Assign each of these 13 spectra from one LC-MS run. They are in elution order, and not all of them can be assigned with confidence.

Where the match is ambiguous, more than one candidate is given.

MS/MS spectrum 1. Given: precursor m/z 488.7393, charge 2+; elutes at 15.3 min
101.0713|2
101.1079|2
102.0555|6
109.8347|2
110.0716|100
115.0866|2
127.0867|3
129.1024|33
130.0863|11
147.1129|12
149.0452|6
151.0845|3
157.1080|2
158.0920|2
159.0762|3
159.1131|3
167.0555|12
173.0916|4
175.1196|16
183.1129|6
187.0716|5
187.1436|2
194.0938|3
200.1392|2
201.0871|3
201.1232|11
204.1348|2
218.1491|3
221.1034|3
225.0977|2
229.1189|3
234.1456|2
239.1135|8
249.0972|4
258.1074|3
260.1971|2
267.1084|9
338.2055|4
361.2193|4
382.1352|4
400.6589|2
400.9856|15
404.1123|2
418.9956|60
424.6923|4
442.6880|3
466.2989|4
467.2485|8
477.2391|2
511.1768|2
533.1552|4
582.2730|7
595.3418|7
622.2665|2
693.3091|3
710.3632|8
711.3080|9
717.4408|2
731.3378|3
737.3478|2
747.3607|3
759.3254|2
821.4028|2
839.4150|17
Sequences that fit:
  HEDELLAK, carrying a sodium ion in place of a proton (+21.982 Da) at an undetermined site (prob. 90%)
Ion assignments:
| m/z | ion |
|---|---|
| 147.1129 | y1 |
| 218.1491 | y2 |
| 595.3418 | y5 |
| 710.3632 | y6 |
| 839.4150 | y7 |
| 267.1084 | b2 |
| 382.1352 | b3 |
| 533.1552 | b4 |
| 759.3254 | b6 |
| 129.1024 | y1-H2O |
| 130.0863 | y1-NH3 |
| 200.1392 | y2-H2O |
| 201.1232 | y2-NH3 |
| 821.4028 | y7-H2O |
| 249.0972 | b2-H2O |
| 239.1135 | a2 |
| 731.3378 | a6 |
| 101.1079 | imm K |
| 102.0555 | imm E |
| 110.0716 | imm H |

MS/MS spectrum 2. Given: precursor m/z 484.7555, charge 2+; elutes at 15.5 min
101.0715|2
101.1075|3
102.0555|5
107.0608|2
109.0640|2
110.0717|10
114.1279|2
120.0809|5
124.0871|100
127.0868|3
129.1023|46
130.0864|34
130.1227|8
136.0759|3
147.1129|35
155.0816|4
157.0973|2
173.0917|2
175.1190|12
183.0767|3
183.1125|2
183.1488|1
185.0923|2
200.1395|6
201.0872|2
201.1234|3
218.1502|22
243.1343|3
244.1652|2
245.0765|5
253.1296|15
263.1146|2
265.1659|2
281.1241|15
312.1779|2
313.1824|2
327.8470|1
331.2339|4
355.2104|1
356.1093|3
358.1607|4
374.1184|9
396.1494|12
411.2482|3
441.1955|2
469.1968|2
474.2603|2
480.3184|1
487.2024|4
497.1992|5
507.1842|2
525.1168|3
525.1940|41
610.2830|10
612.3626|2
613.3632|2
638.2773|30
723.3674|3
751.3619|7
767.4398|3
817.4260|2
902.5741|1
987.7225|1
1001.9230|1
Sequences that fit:
  HE[+14.0157]DELLAK (prob. 80%)
Ion assignments:
| m/z | ion |
|---|---|
| 147.1129 | y1 |
| 218.1502 | y2 |
| 331.2339 | y3 |
| 281.1241 | b2 |
| 396.1494 | b3 |
| 525.1940 | b4 |
| 638.2773 | b5 |
| 751.3619 | b6 |
| 129.1023 | y1-H2O |
| 130.0864 | y1-NH3 |
| 200.1395 | y2-H2O |
| 201.1234 | y2-NH3 |
| 263.1146 | b2-H2O |
| 507.1842 | b4-H2O |
| 253.1296 | a2 |
| 497.1992 | a4 |
| 610.2830 | a5 |
| 723.3674 | a6 |
| 243.1343 | int(EL) |
| 245.0765 | int(DE) |
| 358.1607 | int(DEL) |
| 101.1075 | imm K |
| 102.0555 | imm E |
| 110.0717 | imm H |

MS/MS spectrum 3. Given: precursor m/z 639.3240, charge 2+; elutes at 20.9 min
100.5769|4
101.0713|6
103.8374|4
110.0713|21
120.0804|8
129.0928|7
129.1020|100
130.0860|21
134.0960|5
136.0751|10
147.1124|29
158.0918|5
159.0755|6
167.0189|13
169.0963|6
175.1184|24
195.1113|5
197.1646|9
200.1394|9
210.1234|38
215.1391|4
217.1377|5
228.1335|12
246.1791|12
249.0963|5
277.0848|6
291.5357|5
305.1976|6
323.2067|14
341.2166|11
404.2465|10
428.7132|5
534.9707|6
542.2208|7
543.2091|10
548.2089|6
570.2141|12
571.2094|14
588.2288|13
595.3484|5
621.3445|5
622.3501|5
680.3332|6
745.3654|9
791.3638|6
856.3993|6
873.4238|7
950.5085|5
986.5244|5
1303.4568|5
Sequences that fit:
  [+27.9949]-AKLQEM[+15.9949]ESAVK (prob. 85%)
Error: +0.1 ppm
Explained intensity: 53%
Backbone bonds with an ion: 7 of 10
Ion assignments:
| m/z | ion |
|---|---|
| 147.1124 | y1 |
| 246.1791 | y2 |
| 404.2465 | y4 |
| 680.3332 | y6 |
| 228.1335 | b2 |
| 341.2166 | b3 |
| 745.3654 | b6 |
| 129.1020 | y1-H2O |
| 130.0860 | y1-NH3 |
| 791.3638 | y7-H2O |
| 873.4238 | y8-CH4SO |
| 210.1234 | b2-H2O |
| 323.2067 | b3-H2O |
| 856.3993 | b7-H2O |
| 200.1394 | a2 |
| 101.0713 | imm Q |

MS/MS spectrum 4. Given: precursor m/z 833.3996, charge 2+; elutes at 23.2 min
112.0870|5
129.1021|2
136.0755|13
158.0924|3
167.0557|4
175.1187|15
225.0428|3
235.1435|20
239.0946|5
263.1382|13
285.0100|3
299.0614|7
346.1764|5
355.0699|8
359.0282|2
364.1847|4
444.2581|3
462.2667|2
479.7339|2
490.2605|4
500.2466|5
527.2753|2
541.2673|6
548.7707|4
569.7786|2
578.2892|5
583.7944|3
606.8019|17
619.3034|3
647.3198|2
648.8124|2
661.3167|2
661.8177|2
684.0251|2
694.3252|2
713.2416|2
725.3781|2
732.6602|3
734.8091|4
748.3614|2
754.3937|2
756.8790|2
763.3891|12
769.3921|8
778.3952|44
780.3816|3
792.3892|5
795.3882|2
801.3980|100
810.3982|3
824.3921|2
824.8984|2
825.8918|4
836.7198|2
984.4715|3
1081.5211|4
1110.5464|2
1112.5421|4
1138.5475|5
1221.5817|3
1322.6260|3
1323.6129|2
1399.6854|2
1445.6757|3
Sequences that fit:
  VYTM[+15.9949]GPPREELSS[+27.9949]R (prob. 45%)
  VYTM[+15.9949]GPPREELS[+27.9949]SR (prob. 45%)
Ion assignments under the best match:
| m/z | ion |
|---|---|
| 175.1187 | y1 |
| 490.2605 | y4 |
| 619.3034 | y5 |
| 578.2892 | y10(2+) |
| 263.1382 | b2 |
| 364.1847 | b3 |
| 158.0924 | y1-NH3 |
| 984.4715 | y8-NH3 |
| 1081.5211 | y9-NH3 |
| 541.2673 | y9-NH3(2+) |
| 1138.5475 | y10-NH3 |
| 569.7786 | y10-NH3(2+) |
| 346.1764 | b3-H2O |
| 235.1435 | a2 |
| 801.3980 | prec-CH4SO(2+) |
| 824.3921 | prec-H2O(2+) |
| 112.0870 | imm R-NH3 |
| 136.0755 | imm Y |
| 824.8984 | prec-H2O(2+) M+1 |

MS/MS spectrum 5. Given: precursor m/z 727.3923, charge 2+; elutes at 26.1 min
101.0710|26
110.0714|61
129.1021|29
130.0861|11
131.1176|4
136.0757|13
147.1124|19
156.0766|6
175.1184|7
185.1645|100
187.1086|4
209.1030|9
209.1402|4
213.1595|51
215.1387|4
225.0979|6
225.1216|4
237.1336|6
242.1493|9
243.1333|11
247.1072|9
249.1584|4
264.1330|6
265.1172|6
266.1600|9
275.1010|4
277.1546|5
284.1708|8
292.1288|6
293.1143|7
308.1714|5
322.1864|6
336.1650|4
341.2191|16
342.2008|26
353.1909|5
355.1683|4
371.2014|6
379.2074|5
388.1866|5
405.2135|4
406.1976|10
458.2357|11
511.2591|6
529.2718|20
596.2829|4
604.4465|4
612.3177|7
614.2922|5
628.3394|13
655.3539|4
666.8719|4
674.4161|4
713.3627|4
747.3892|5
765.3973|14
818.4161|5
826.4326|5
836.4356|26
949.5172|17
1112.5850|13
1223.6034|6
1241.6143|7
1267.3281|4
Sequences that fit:
  VIQ[+0.9840]YLAHVASSHK (prob. 99%)
Error: -1.7 ppm
Explained intensity: 78%
Backbone bonds with an ion: 11 of 12
Ion assignments:
| m/z | ion |
|---|---|
| 147.1124 | y1 |
| 284.1708 | y2 |
| 371.2014 | y3 |
| 458.2357 | y4 |
| 529.2718 | y5 |
| 628.3394 | y6 |
| 765.3973 | y7 |
| 836.4356 | y8 |
| 949.5172 | y9 |
| 1112.5850 | y10 |
| 1241.6143 | y11 |
| 213.1595 | b2 |
| 342.2008 | b3 |
| 129.1021 | y1-H2O |
| 130.0861 | y1-NH3 |
| 266.1600 | y2-H2O |
| 353.1909 | y3-H2O |
| 511.2591 | y5-H2O |
| 747.3892 | y7-H2O |
| 1223.6034 | y11-H2O |
| 405.2135 | b7-NH3(2+) |
| 185.1645 | a2 |
| 209.1030 | int(AH) |
| 209.1402 | int(HV-CO) |
| 215.1387 | int(IQ[+0.9840]-CO) |
| 225.0979 | int(SH) |
| 237.1336 | int(HV) |
| 243.1333 | int(IQ[+0.9840]) |
| 249.1584 | int(YL-CO) |
| 265.1172 | int(Q[+0.9840]Y-CO) |
| 277.1546 | int(YL) |
| 293.1143 | int(Q[+0.9840]Y) |
| 308.1714 | int(AHV) |
| 322.1864 | int(LAH) |
| 379.2074 | int(AHVA) |
| 406.1976 | int(IQ[+0.9840]Y) |
| 110.0714 | imm H |
| 136.0757 | imm Y |

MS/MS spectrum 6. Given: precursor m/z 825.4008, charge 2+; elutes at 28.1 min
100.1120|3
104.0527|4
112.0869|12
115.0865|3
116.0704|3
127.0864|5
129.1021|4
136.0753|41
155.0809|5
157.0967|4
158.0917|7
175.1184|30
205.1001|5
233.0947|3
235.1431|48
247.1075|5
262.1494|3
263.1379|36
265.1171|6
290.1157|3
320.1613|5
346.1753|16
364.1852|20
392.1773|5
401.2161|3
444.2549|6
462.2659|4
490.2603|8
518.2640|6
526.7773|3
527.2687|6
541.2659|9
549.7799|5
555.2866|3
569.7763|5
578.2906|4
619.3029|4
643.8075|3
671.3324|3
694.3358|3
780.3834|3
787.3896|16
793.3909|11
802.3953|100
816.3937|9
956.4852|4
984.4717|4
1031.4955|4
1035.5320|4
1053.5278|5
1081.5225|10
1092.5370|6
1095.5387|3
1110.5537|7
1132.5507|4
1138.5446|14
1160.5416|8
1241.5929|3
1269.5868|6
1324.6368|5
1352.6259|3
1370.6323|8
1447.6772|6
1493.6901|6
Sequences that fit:
  VYTMGPPREELSS[+27.9949]R (prob. 50%)
  VYTMGPPREELS[+27.9949]SR (prob. 40%)
Ion assignments under the best match:
| m/z | ion |
|---|---|
| 175.1184 | y1 |
| 490.2603 | y4 |
| 619.3029 | y5 |
| 549.7799 | y9(2+) |
| 578.2906 | y10(2+) |
| 643.8075 | y11(2+) |
| 694.3358 | y12(2+) |
| 263.1379 | b2 |
| 364.1852 | b3 |
| 1031.4955 | b9 |
| 1160.5416 | b10 |
| 158.0917 | y1-NH3 |
| 984.4717 | y8-NH3 |
| 1081.5225 | y9-NH3 |
| 541.2659 | y9-NH3(2+) |
| 1138.5446 | y10-NH3 |
| 569.7763 | y10-NH3(2+) |
| 1269.5868 | y11-NH3 |
| 1370.6323 | y12-NH3 |
| 346.1753 | b3-H2O |
| 235.1431 | a2 |
| 816.3937 | prec-H2O(2+) |
| 127.0864 | int(GP-CO) |
| 155.0809 | int(GP) |
| 205.1001 | int(TM-CO) |
| 233.0947 | int(TM) |
| 247.1075 | int(YT-H2O) |
| 265.1171 | int(YT) |
| 290.1157 | int(TMG) |
| 104.0527 | imm M |
| 112.0869 | imm R-NH3 |
| 136.0753 | imm Y |

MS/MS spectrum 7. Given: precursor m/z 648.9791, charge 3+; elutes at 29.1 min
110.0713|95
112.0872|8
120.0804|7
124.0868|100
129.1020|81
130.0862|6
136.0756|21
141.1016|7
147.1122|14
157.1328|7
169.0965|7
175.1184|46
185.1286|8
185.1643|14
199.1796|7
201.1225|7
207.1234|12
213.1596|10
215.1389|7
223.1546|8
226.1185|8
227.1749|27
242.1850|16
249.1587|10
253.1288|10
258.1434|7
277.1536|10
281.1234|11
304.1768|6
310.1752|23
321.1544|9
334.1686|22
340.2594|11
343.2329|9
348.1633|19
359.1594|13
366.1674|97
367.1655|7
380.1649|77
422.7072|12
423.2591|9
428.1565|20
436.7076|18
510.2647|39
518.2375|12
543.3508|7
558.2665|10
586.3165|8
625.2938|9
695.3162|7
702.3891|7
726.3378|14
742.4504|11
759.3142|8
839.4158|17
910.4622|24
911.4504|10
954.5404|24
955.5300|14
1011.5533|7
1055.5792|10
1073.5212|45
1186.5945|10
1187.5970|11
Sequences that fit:
  HE[+14.0157]M[+15.9949]PPHIYAITDTAYR (prob. 90%)
Error: -2.3 ppm
Explained intensity: 42%
Backbone bonds with an ion: 10 of 15
Ion assignments:
| m/z | ion |
|---|---|
| 175.1184 | y1 |
| 510.2647 | y4 |
| 625.2938 | y5 |
| 726.3378 | y6 |
| 839.4158 | y7 |
| 910.4622 | y8 |
| 1073.5212 | y9 |
| 1186.5945 | y10 |
| 281.1234 | b2 |
| 428.1565 | b3 |
| 759.3142 | b6 |
| 380.1649 | b6(2+) |
| 436.7076 | b7(2+) |
| 518.2375 | b8(2+) |
| 321.1544 | y2-NH3 |
| 558.2665 | b5-CH4SO |
| 253.1288 | a2 |
| 110.0713 | imm H |
| 112.0872 | imm R-NH3 |
| 136.0756 | imm Y |
| 1187.5970 | y10 M+1 |

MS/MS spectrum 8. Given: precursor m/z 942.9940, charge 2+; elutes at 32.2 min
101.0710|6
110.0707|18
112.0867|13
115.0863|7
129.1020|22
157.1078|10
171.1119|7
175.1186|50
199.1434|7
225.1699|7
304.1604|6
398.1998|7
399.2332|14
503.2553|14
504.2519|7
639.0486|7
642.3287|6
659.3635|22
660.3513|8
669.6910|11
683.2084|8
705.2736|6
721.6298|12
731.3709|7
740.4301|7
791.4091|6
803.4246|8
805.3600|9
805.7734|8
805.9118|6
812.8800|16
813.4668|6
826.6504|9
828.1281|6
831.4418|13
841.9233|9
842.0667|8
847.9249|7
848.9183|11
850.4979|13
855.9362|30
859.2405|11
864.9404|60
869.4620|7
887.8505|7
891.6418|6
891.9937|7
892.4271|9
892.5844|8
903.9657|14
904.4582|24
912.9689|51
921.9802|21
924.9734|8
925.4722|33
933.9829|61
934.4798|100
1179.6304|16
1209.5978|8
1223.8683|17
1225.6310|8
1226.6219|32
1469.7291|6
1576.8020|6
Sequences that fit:
  RIQ[+0.9840]LVEEELDRAQER (prob. 98%)
Error: +1.8 ppm
Explained intensity: 47%
Backbone bonds with an ion: 8 of 14
Ion assignments:
| m/z | ion |
|---|---|
| 175.1186 | y1 |
| 304.1604 | y2 |
| 503.2553 | y4 |
| 659.3635 | y5 |
| 864.9404 | y14(2+) |
| 399.2332 | b3 |
| 740.4301 | b6 |
| 869.4620 | b7 |
| 1226.6219 | b10 |
| 791.4091 | b13(2+) |
| 855.9362 | b14(2+) |
| 157.1078 | y1-H2O |
| 642.3287 | y5-NH3 |
| 1469.7291 | y12-NH3 |
| 1209.5978 | b10-NH3 |
| 933.9829 | prec-H2O(2+) |
| 934.4798 | prec-NH3(2+) |
| 101.0710 | imm Q |
| 112.0867 | imm R-NH3 |

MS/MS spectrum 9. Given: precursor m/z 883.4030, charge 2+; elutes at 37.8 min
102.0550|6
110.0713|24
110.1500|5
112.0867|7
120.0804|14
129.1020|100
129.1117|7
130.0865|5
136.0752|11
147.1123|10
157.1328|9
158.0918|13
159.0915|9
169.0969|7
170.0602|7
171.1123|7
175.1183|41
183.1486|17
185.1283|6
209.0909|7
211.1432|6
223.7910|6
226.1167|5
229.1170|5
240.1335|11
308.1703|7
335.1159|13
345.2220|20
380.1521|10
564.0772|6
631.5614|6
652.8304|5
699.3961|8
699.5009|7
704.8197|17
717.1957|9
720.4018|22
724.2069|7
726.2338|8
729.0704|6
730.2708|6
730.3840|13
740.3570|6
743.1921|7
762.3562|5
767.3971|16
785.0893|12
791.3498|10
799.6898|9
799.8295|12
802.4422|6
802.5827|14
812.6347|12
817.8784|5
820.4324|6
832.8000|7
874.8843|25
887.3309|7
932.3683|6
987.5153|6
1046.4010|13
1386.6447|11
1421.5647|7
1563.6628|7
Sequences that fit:
  NKDTGTYEDFVEGLR with a sodium ion in place of a proton (+21.982 Da); the site is not settled (prob. 40%)
Ion assignments:
| m/z | ion |
|---|---|
| 175.1183 | y1 |
| 345.2220 | y3 |
| 720.4018 | y6 |
| 1386.6447 | y12 |
| 380.1521 | b3 |
| 1046.4010 | b9 |
| 1421.5647 | b12 |
| 158.0918 | y1-NH3 |
| 226.1167 | b2-NH3 |
| 874.8843 | prec-NH3(2+) |
| 102.0550 | imm E |
| 112.0867 | imm R-NH3 |
| 120.0804 | imm F |
| 129.1117 | imm R |
| 136.0752 | imm Y |

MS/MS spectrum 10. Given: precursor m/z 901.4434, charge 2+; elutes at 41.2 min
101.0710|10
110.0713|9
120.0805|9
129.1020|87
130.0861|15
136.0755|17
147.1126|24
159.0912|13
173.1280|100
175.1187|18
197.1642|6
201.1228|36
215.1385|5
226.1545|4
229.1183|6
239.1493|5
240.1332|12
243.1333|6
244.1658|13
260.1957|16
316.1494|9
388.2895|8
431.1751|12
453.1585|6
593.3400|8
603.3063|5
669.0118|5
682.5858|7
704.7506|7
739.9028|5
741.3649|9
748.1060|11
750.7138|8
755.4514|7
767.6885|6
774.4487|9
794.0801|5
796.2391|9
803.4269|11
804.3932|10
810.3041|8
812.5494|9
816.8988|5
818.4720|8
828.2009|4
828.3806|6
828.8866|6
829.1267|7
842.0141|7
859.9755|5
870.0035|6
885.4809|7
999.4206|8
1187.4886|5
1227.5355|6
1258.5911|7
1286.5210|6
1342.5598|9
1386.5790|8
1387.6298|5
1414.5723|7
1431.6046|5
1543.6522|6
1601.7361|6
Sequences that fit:
  SIDDLEDELYAQKLK with a sodium ion in place of a proton (+21.982 Da) (unlocalised) (prob. 90%)
Ion assignments:
| m/z | ion |
|---|---|
| 147.1126 | y1 |
| 260.1957 | y2 |
| 388.2895 | y3 |
| 1601.7361 | y13 |
| 201.1228 | b2 |
| 316.1494 | b3 |
| 431.1751 | b4 |
| 810.3041 | b7 |
| 1286.5210 | b11 |
| 1414.5723 | b12 |
| 828.3806 | b14(2+) |
| 129.1020 | y1-H2O |
| 130.0861 | y1-NH3 |
| 173.1280 | a2 |
| 101.0710 | imm Q |
| 136.0755 | imm Y |
| 828.8866 | b14(2+) M+1 |

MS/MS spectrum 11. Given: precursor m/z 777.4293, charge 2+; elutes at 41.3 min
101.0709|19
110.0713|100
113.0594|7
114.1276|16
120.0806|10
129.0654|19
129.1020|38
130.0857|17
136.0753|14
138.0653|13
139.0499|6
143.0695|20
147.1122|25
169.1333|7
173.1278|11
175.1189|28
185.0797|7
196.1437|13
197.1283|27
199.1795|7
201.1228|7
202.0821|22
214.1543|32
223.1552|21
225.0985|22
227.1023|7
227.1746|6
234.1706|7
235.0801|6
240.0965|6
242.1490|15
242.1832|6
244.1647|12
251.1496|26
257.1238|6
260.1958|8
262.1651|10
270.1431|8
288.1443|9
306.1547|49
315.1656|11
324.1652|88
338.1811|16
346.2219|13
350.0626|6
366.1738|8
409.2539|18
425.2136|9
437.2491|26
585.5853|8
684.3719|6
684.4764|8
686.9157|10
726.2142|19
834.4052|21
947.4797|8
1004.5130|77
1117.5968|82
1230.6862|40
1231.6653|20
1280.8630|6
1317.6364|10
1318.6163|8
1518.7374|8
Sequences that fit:
  VSHLLGINVTD[-18.0106]FTR (prob. 50%)
  VSHLLGINVT[-18.0106]DFTR (prob. 20%)
  VSHLLGINVTDFT[-18.0106]R (prob. 20%)
Ion assignments under the best match:
| m/z | ion |
|---|---|
| 175.1189 | y1 |
| 834.4052 | y7 |
| 1004.5130 | y9 |
| 1117.5968 | y10 |
| 1230.6862 | y11 |
| 684.3719 | y12(2+) |
| 324.1652 | b3 |
| 437.2491 | b4 |
| 306.1547 | b3-H2O |
| 409.2539 | a4 |
| 173.1278 | int(VT-CO) |
| 199.1795 | int(LL-CO) |
| 201.1228 | int(VT) |
| 223.1552 | int(HL-CO) |
| 225.0985 | int(SH) |
| 227.1746 | int(LL) |
| 251.1496 | int(HL) |
| 315.1656 | int(NVT) |
| 338.1811 | int(SHL) |
| 110.0713 | imm H |
| 120.0806 | imm F |

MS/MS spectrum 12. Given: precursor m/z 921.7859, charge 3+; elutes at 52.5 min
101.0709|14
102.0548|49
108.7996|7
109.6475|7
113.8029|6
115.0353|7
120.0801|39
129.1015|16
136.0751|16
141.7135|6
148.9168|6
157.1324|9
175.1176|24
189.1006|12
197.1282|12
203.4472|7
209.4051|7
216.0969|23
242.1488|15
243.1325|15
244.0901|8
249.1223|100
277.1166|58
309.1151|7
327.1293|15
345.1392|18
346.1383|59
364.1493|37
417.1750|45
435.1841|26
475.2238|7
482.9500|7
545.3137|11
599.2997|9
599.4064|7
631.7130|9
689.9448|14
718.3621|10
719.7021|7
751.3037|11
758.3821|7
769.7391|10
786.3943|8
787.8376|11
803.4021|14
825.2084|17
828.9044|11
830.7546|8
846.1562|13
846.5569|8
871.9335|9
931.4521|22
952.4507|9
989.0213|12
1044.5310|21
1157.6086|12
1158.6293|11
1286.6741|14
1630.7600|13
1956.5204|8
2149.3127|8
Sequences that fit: unassigned

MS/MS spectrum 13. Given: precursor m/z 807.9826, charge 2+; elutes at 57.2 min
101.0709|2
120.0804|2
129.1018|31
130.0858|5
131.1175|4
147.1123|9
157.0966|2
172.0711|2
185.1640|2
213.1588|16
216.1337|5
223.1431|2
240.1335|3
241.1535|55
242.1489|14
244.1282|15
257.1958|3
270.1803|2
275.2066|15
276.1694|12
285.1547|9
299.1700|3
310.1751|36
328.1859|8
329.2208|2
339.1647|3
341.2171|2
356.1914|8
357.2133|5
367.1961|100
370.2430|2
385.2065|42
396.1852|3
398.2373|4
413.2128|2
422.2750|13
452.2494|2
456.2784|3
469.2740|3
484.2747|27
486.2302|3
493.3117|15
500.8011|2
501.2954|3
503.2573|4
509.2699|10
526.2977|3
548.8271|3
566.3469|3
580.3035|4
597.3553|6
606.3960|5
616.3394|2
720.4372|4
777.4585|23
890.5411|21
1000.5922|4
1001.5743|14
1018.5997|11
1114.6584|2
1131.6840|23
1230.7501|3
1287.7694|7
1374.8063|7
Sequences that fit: not identified

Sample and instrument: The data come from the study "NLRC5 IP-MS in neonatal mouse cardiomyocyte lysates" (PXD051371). Sample organism: Mus musculus. The digest was prepared with trypsin. Run on Q Exactive HF, fragmented with HCD.